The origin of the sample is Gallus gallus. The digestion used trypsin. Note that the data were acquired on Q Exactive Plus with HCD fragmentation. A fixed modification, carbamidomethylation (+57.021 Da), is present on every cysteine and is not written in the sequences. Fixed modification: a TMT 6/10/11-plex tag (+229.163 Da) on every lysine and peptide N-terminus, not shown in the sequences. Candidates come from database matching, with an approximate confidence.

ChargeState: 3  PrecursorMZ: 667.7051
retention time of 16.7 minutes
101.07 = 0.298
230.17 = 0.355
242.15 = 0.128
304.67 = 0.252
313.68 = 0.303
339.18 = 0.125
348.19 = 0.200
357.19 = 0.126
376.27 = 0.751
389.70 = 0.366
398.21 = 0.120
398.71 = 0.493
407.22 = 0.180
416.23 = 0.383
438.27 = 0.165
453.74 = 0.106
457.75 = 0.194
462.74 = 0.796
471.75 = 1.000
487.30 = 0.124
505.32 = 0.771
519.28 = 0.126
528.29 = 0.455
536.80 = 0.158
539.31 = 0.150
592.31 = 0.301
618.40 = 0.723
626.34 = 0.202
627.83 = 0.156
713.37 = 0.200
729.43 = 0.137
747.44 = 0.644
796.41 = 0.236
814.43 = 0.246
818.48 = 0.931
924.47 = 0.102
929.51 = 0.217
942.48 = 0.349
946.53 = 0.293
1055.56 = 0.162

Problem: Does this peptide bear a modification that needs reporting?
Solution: None.

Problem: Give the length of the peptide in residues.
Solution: 14 residues long.

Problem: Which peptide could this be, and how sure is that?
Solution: AHTSSTQLQAELEK
Reliability: 0.99

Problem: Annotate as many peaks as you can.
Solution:
| m/z | ion |
|---|---|
| 471.75 | b7++ |
| 818.48 | y5 |
| 462.74 | b7-H2O++ |
| 505.32 | y2 |
| 376.27 | y1 |
| 618.40 | y3 |
| 747.44 | y4 |
| 398.71 | b6-H2O++ |
| 528.29 | b8++ |
| 230.17 | whole tag |
| 942.48 | b7 |
| 313.68 | b4++ |
| 592.31 | b9++ |
| 101.07 | imm. Q |
| 946.53 | y6 |
| 304.67 | b4-H2O++ |
| 814.43 | b6 |
| 796.41 | b6-H2O |
| 929.51 | y6-NH3 |
| 626.34 | b4 |
| 348.19 | b5-H2O++ |
| 713.37 | b5 |
| 438.27 | b2 |
| 1055.56 | b8 |
| 627.83 | b10++ |
| 539.31 | b3 |
| 729.43 | y4-H2O |
| 242.15 | int. QL |
| 519.28 | b8-H2O++ |
| 357.19 | b5++ |
| 487.30 | y2-H2O |
| 924.47 | b7-H2O |

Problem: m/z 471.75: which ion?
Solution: m/z 471.75 is identified as b7++, representing the first 7 residues (AHTSSTQ), charge 2+.

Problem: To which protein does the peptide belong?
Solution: SEC23-interacting protein (SEC23IP, A0A8V0XG70), residues 1008 to 1021.